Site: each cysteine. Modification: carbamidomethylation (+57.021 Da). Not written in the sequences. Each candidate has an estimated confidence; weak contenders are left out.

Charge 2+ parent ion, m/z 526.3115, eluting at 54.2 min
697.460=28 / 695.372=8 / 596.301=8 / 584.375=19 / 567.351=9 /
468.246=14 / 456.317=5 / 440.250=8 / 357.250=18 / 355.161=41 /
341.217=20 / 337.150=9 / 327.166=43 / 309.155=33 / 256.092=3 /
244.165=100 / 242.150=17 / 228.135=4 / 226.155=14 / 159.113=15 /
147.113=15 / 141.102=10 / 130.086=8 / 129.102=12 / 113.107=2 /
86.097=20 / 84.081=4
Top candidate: (pyro)-QGSVLQVLPK 0.99
Formula: C48H82N12O14
Calculated monoisotopic mass: 1050.6073 Da
Mass error: +1.0 ppm
Intensity explained: 88%
Bonds covered: 7 of 9
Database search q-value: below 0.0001
From protein: Large ribosomal subunit protein uL24 (rplX, B8H4E5)
Position in protein: 22-31
Observed mass: 1050.608 Da
Residues the ladder does not order: Q1-S3
Peaks accounted for: y2 (244.165), a4 (327.166), b4 (355.161), y6 (697.460), internal-VLQ (341.217), imm(L/I) (86.097), y5 (584.375), y3 (357.250), internal-LQ (242.150), y1 (147.113), y2-H2O (226.155), b5 (468.246), y1-H2O (129.102), y5-NH3 (567.351), b4-H2O (337.150), y1-NH3 (130.086), a5 (440.250), b6 (596.301), b7 (695.372), y4 (456.317), internal-QV (228.135), imm(K-NH3) (84.081), b3 (256.092)

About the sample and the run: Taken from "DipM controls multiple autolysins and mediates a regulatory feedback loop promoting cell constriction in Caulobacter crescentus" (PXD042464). The sample under study is from Caulobacter vibrioides. Experimental condition: strain: NA1000 derivative; material: cells; extract: anti-FLAG co-immunoprecipitation after formaldehyde crosslinking. Proteins were digested with trypsin. MS/MS on Q Exactive Plus, fragmentation by HCD.